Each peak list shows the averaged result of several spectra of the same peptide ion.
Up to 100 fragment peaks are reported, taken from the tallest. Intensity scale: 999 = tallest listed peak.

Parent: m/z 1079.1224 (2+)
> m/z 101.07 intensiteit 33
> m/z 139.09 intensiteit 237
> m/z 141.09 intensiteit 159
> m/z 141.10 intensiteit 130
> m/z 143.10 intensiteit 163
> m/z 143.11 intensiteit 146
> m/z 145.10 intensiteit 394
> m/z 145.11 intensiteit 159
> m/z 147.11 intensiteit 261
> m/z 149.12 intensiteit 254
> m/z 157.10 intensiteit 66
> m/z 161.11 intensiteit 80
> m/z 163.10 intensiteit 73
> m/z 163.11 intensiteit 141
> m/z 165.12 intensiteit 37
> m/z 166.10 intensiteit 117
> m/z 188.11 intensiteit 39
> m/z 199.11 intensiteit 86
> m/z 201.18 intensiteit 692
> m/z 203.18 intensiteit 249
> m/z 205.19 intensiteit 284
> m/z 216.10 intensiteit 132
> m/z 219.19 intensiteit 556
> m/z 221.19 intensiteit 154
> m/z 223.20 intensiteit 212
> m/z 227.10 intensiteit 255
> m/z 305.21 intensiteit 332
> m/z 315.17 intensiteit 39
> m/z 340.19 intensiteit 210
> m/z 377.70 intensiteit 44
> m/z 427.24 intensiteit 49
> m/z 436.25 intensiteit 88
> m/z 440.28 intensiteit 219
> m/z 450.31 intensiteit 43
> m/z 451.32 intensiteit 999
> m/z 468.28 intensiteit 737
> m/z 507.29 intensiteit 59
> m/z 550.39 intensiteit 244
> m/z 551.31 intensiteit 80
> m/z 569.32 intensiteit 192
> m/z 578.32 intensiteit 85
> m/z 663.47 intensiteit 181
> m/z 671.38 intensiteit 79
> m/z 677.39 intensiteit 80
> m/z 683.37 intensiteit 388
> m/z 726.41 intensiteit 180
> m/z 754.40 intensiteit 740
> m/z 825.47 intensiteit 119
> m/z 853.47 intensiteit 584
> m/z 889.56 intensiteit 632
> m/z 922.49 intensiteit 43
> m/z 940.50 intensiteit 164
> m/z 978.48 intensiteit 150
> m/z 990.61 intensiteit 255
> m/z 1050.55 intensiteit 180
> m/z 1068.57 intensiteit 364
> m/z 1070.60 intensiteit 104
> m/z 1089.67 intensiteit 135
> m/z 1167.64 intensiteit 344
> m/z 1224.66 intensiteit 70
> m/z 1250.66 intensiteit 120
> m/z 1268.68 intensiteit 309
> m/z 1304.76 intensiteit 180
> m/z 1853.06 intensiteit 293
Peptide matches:
#1 (itraq8)-YTNAVSQVTPELVK(itraq8): 99%
Modified residues: an iTRAQ 8-plex tag on the N-terminus and an iTRAQ 8-plex tag on K14 | Monoisotopic mass: 2156.2302 Da | Share of listed intensity explained: 60% | Protein: Outer membrane protein Slp (slp, P37194) | Protein positions: 175-188 | Species: Escherichia coli | Order not fixed by the main ion series: P10-E11
Assignments: Q immonium 101.07, internal TP 199.11, internal TN 216.10, internal PE 227.10, intact tag 305.21, internal VSQ 315.17, internal PEL 340.19, a1 440.28, y1 451.32, b1 468.28, y2 550.39, b2-18 551.31, b2 569.32, y3 663.47, b3 683.37, a4 726.41, b4 754.40, a5 825.47, b5 853.47, y5 889.56, b6-18 922.49, b6 940.50, y6 990.61, b7-18 1050.55, b7 1068.57, p-17(2+) 1070.60, y7 1089.67, b8 1167.64, b9-18 1250.66, b9 1268.68, y9 1304.76

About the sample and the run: Organism of origin: Escherichia coli. Spectra were acquired by HCD fragmentation.